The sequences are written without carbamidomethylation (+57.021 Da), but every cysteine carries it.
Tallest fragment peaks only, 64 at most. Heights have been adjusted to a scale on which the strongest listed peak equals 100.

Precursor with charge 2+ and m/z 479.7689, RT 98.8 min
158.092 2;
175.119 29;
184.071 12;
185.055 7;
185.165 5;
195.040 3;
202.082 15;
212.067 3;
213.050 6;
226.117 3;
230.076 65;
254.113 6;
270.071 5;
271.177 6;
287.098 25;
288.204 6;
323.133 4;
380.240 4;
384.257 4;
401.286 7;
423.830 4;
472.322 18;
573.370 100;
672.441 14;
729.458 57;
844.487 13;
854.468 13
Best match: no peptide assigned
Observed mass: 957.523 Da

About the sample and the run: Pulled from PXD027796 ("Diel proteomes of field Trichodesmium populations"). Experimental condition: organism: Trichodesmium; material: colonies of mixed morphology; setting: open ocean surface, subtropical Atlantic; extract: SDS protein extract, tryptic digest. Enzyme: trypsin. The measurements were made on Q Exactive HF.